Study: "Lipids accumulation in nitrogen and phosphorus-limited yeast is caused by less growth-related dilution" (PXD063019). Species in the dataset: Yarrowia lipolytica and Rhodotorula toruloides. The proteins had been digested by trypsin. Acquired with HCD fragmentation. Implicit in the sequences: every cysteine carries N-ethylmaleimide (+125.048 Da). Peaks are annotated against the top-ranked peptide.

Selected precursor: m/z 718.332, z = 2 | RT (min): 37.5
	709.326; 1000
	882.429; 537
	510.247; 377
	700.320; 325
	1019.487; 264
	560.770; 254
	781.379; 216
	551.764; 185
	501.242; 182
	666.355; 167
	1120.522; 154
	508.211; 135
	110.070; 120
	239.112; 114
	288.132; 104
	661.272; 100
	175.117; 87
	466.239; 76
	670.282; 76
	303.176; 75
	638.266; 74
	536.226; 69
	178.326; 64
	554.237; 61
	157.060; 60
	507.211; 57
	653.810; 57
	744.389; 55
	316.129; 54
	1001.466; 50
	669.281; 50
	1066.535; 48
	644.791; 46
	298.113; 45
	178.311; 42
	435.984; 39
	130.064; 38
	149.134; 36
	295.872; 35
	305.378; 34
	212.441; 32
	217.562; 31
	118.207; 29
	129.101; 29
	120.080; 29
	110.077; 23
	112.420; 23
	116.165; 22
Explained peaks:
* 110.070 = Imm-H
* 175.117 = y1
* 239.112 = internal TH
* 288.132 = a2
* 303.176 = y3
* 316.129 = b2
* 466.239 = y4
* 501.242 = y9-H2O++
* 510.247 = y9++
* 536.226 = b4-H2O
* 551.764 = y10-H2O++
* 554.237 = b4
* 560.770 = y10++
* 653.810 = y11++
* 666.355 = y6
* 709.326 = prec-H2O++
* 781.379 = y7
* 882.429 = y8
* 1001.466 = y9-H2O
* 1019.487 = y9
Likeliest peptide: EWTHTDSIYGAR
Match probability: 0.99
PTMs: none | Theoretical neutral mass: 1434.6528 Da | Cleavages seen: 9 of 11 | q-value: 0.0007